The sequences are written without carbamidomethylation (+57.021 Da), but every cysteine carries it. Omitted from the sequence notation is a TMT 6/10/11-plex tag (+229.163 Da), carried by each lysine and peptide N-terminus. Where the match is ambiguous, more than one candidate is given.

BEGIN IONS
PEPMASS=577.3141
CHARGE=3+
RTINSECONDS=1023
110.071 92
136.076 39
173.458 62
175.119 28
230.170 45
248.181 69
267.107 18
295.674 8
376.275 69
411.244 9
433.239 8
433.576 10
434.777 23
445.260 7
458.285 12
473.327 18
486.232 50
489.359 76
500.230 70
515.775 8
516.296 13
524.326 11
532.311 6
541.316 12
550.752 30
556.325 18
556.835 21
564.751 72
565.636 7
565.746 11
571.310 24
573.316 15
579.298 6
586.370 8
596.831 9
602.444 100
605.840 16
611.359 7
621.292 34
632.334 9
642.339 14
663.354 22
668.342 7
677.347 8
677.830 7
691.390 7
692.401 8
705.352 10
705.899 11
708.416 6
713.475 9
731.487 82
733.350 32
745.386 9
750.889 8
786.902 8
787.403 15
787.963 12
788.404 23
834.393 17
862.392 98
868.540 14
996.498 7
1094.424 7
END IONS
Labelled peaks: 602.444 = y3, 862.392 = b6, 110.071 = imm H, 731.487 = y4, 489.359 = y2, 564.751 = b8++, 500.230 = b7++, 376.275 = y1, 230.170 = tag ion, 621.292 = b9++, 733.350 = b5, 571.310 = p-H2O+++, 434.777 = y5++, 267.107 = int. EH, 834.393 = a6, 573.316 = b4, 868.540 = y5, 516.296 = b3, 705.352 = a5, 713.475 = y4-H2O, 445.260 = b2, 677.830 = b10++
Assignment: NTAGCEHELLK
Probability correct: 0.99
Elemental formula: C68[13C]8H126N18[15N]2O23S
Calculated mass: 1728.9234 Da
Precursor mass error: -1.7 ppm
Bonds covered: 9 of 10
From protein: Cysteine-rich secretory protein 2 (CRISP2, P16562)
Neutral mass: 1728.920 Da
Residues the ladder does not order: N1-T2

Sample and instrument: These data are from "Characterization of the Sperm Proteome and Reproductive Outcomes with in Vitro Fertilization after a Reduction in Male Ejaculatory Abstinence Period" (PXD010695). The analysed material came from Homo sapiens. Sample conditions: material: sperm from semen; clinical group: normal. The sample was digested using trypsin. The spectra come from Orbitrap Fusion, and fragmentation was by HCD.